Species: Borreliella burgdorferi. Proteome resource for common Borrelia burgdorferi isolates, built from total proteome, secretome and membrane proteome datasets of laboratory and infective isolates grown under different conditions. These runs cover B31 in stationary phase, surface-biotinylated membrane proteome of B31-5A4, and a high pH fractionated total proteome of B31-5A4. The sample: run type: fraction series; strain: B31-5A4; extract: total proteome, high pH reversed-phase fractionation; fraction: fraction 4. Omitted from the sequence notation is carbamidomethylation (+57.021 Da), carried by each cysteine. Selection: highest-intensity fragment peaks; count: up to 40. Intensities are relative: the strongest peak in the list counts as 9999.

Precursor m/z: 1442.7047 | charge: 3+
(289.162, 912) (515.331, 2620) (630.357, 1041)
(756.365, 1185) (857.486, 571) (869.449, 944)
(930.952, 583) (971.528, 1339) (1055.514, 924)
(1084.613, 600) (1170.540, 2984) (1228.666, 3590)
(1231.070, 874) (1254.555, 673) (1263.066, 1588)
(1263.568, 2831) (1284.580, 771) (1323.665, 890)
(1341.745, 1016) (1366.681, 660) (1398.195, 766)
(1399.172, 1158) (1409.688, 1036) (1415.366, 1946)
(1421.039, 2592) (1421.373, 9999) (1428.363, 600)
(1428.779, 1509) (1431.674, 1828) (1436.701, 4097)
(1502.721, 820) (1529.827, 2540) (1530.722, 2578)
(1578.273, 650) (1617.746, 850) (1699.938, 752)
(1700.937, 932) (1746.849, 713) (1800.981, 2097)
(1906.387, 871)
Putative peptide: NQDRIELGEDNFVSKNNM[Oxidation]STTDTGITSLGSLNNLDLINR selected as M+1 (85%)
Formula: C178H294N54O69S | Calculated monoisotopic mass: 4324.0877 Da | Matched intensity: 82% | Stretches of unproven order: N1-E6, G8-E9, F12-V13, K15-D22, G24-I25, G29-S30, N33-L34, N38-R39
Fragment matches:
ion	m/z
y2	289.162
y4	515.331
y5	630.357
y7	857.486
y8	971.528
y9	1084.613
y11	1228.666
y12	1341.745
y13	1428.779
y14	1529.827
y16	1699.938
y17	1800.981
y26^2+	1398.195
b6	756.365
b7	869.449
b9	1055.514
b10	1170.540
b11	1284.580
b13	1530.722
b14	1617.746
b22^2+	1263.066
b22-17^2+	1254.555
a13	1502.721
parent-64^3+	1421.039
parent-17^3+	1436.701
b22^2+ 13C	1263.568
parent-64^3+ 13C	1421.373
y16 13C	1700.937